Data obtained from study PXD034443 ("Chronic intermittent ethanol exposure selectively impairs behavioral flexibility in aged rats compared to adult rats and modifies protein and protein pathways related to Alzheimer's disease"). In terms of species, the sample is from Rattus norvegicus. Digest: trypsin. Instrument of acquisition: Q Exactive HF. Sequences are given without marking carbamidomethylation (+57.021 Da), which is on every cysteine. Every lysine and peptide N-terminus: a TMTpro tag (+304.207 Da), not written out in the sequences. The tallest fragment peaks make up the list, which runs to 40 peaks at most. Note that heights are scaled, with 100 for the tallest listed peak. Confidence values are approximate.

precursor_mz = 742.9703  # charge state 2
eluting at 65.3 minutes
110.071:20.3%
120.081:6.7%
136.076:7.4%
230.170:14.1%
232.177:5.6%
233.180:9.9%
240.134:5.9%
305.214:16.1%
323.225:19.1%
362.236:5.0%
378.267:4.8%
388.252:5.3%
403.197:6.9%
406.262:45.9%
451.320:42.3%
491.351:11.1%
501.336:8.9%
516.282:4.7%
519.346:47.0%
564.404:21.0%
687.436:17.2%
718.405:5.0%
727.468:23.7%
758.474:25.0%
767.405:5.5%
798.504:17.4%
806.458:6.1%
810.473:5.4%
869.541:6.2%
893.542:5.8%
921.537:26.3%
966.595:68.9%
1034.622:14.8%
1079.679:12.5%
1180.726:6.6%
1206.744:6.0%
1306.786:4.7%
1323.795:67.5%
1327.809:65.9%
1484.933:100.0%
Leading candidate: TLPAAYIK (almost certain)
Modified residues: only the fixed ones
Calculated mass: 1483.9259 Da
Error: +0.1 ppm
Matched intensity: 68%
From protein: Regulating synaptic membrane exocytosis protein 4 (Rims4, Q8CIX1)
Precursor neutral mass: 1483.926 Da
Order taken from the database: none
Peaks accounted for:
1484.933,precursor
966.595,y(6)
519.346,b(2)
406.262,b(1)
451.320,y(1)
921.537,b(6)
758.474,b(5)
727.468,y(3)
564.404,y(2)
798.504,y(4)
687.436,b(4)
305.214,tag ion
1034.622,b(7)
1079.679,y(7)
491.351,a(2)
501.336,b(2)-H2O
136.076,immonium Y
403.197,internal PAAY
869.541,y(5)
240.134,internal PAA
893.542,a(6)
378.267,a(1)
516.282,internal PAAYI